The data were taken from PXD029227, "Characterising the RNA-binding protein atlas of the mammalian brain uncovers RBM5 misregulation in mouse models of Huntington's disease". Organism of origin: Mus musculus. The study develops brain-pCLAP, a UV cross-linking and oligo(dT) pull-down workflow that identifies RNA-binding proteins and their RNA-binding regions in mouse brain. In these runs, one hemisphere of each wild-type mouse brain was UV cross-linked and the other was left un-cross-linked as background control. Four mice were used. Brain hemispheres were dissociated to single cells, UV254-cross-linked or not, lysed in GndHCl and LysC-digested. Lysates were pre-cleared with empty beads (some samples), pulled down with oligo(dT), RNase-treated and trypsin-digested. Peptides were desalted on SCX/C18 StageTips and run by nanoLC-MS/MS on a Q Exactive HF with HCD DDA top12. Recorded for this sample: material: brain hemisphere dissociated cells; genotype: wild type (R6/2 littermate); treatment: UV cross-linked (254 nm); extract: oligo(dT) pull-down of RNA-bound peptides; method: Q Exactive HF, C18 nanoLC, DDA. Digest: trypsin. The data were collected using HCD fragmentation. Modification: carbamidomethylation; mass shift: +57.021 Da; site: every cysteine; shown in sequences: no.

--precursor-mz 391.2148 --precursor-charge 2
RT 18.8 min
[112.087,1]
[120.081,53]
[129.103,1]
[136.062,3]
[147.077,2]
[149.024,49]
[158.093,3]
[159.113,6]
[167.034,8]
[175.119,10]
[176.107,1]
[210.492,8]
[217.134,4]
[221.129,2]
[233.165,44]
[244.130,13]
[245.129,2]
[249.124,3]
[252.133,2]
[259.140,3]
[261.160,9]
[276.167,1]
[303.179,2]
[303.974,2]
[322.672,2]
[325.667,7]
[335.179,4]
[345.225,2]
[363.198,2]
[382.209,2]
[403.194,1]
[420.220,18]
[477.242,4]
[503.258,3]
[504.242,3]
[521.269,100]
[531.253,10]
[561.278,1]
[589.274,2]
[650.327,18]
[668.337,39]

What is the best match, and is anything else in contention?
IFTGSTR
Confidence: almost certain

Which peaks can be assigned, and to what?
112.087,imm R-NH3
120.081,imm F
158.093,y1-NH3
175.119,y1
221.129,internal FT-CO
233.165,a2
249.124,internal FT
252.133,y5-H2O^2+
259.140,y2-NH3
261.160,b2
276.167,y2
325.667,y6-H2O^2+
363.198,y3
382.209,prec-H2O^2+
403.194,y4-NH3
420.220,y4
503.258,y5-H2O
504.242,y5-NH3
521.269,y5
650.327,y6-H2O
668.337,y6

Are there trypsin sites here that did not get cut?
None present.